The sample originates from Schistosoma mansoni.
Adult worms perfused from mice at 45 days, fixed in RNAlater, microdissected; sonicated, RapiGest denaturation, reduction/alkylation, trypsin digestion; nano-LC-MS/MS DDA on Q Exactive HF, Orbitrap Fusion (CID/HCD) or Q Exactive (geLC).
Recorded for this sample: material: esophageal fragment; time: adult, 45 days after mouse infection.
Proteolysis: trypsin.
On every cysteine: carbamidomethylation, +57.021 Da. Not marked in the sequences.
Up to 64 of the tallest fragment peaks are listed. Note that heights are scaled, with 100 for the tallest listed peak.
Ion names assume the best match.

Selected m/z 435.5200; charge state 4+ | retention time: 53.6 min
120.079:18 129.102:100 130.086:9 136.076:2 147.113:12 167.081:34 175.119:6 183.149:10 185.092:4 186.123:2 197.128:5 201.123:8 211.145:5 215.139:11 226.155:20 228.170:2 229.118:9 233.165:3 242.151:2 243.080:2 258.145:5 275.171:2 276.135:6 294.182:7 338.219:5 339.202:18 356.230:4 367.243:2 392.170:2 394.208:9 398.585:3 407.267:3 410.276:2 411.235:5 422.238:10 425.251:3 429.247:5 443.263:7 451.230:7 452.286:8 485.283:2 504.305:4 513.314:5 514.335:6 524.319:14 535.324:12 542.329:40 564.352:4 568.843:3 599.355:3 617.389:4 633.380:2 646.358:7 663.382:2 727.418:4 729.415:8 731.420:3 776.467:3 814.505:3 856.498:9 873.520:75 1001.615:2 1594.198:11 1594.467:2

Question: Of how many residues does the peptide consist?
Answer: 16 amino acid residues.

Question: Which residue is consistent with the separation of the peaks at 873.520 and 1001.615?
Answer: The gap equals 128.095 and corresponds to lysine (K), which has a residue mass of 128.095.

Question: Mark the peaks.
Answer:
y1 147.11
y2 275.17
y3 422.24
y4 535.32
y5 663.38
y6 776.47
y7 873.52
y8 1001.62
b4 356.23
b5 443.26
b6 542.33
y1-H2O 129.10
y1-NH3 130.09
y2-NH3 258.15
y5-NH3 646.36
y7-NH3 856.50
b4-H2O 338.22
b4-NH3 339.20
b5-H2O 425.25
b6-H2O 524.32
a6 514.34
internal PL-CO 183.15
internal GK 186.12
internal VP 197.13
internal LS 201.12
internal PL 211.15
internal PK 226.16
internal LQ 242.15
internal FQ 276.14
internal PLQL 452.29
internal PKPLQ 564.35
internal PLQLF 599.36
internal PLQLFQ 727.42
immonium F 120.08

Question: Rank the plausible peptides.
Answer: GGKLSVVPKPLQLFQK
Assignment confidence: near certain
Close rivals: -

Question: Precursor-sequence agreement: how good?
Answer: Using the theoretical m/z of 435.5199, one obtains an error of +0.2 ppm.

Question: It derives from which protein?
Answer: Putative microtubule-associated protein (A0A3Q0KMF1), residues 384 to 399 (not unique: other genes encoding it, 1).